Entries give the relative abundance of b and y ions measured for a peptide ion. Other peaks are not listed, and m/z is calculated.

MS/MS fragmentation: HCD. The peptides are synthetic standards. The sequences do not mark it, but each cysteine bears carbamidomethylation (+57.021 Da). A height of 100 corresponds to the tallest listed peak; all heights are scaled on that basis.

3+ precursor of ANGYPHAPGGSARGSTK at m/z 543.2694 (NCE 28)
147.113; 3% <y1> / 186.087; 11% <b2> / 243.109; 14% <b3> / 356.164; 1% <b7 2+> / 406.172; 3% <b4> / 459.244; 14% <y10 2+> / 494.762; 8% <y11 2+> / 563.292; 9% <y12 2+> / 611.818; 100% <y13 2+> / 640.284; 1% <b6> /
693.350; 4% <y14 2+> / 711.321; 2% <b7> / 721.860; 31% <y15 2+> / 741.348; 4% <b16 2+> / 778.882; 7% <y16 2+> / 820.427; 2% <y9> / 917.480; 26% <y10> / 988.517; 6% <y11>

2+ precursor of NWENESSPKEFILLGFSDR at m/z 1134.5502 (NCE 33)
175.119; 29% <y1> / 301.130; 29% <b2> / 377.178; 9% <y3> / 430.172; 27% <b3> / 524.246; 7% <y4> / 581.268; 47% <y5> / 673.258; 12% <b5> / 694.352; 27% <y6> / 711.393; 11% <y12 2+> / 807.436; 40% <y7> /
919.968; 33% <y16 2+> / 920.520; 21% <y8> / 984.489; 22% <y17 2+> / 1067.588; 42% <y9> / 1077.529; 16% <y18 2+> / 1196.631; 27% <y10> / 1324.726; 11% <y11> / 1421.779; 100% <y12> / 1508.811; 39% <y13> / 1595.843; 50% <y14> /
1724.885; 11% <y15> / 1838.928; 16% <y16>

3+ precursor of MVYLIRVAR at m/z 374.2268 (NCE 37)
175.119; 100% <y1> / 231.116; 16% <b2> / 251.166; 5% <y4 2+> / 307.708; 7% <y5 2+> / 345.224; 16% <y3> / 364.250; 14% <y6 2+> / 445.782; 62% <y7 2+> / 495.316; 32% <y8 2+> / 614.410; 6% <y5>